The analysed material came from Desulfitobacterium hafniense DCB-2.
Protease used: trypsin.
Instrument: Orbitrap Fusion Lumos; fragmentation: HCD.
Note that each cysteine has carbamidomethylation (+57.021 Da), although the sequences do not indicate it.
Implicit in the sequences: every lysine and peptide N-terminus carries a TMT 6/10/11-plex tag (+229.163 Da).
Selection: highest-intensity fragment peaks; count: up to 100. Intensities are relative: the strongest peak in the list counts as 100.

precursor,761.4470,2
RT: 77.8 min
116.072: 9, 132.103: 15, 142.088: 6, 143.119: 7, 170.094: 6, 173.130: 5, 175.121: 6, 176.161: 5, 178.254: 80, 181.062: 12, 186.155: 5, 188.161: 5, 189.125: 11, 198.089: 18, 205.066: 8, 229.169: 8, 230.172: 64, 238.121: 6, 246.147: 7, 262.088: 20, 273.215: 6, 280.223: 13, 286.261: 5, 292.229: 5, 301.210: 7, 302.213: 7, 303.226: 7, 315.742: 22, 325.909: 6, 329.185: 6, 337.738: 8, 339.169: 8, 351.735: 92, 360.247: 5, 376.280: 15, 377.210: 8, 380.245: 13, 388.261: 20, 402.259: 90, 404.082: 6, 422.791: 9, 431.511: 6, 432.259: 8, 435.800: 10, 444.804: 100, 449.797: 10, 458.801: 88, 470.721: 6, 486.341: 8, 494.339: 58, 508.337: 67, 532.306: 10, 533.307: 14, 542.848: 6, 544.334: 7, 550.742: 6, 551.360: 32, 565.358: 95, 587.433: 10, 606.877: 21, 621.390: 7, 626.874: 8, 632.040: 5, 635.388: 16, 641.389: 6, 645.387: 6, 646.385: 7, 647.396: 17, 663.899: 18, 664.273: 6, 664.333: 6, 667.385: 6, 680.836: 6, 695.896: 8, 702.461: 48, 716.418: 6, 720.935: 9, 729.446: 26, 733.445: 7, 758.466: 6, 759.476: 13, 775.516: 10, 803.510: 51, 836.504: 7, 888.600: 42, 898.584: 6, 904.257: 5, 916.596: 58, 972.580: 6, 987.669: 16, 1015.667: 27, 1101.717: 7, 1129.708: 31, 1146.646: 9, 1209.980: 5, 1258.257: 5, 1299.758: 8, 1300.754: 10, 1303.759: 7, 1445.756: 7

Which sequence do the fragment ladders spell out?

With m/z 761.4470 and charge 2+, the precursor has a neutral mass of 1520.879 Da.

The y ladder begins at 19.018 (water plus a proton) and is read from the C-terminus:
y1 132.103: +113.085 = L/I
y2 189.125: +57.022 = G
y3 246.147: +57.022 = G
Last y ion to MH+: 1275.74 = a gap, left open

b ions, from the N-terminus, starting at a proton (1.007):
b1 587.433: +586.426 = K(+229.16) with the terminal +229.16
b2 702.461: +115.028 = D
b3 803.510: +101.049 = T
b4 916.596: +113.086 = L/I
b5 1015.667: +99.071 = V
b6 1129.708: +114.041 = N

Between the cleavages of b 1129.708 and y 246.147, by the precursor mass: 147.04 = M(+15.99)

The assignment is KDTIVNM(ox)GGL, and calculation gives its mass as 1520.864 Da. These steps cannot tell L from I.

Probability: 0.99
Matched peaks: 132.103 -> y1+ | 189.125 -> y2+ | 230.172 -> tag ion | 246.147 -> y3+ | 262.088 -> int M(ox)GG | 329.185 -> y4-CH4SO+ | 508.337 -> b5++ | 565.358 -> b6++ | 587.433 -> b1+ | 667.385 -> b8++ | 695.896 -> b9++ | 702.461 -> b2+ | 729.446 -> parent-CH4SO++ | 775.516 -> a3+ | 803.510 -> b3+ | 888.600 -> a4+ | 898.584 -> b4-H2O+ | 916.596 -> b4+ | 987.669 -> a5+ | 1015.667 -> b5+ | 1101.717 -> a6+ | 1129.708 -> b6+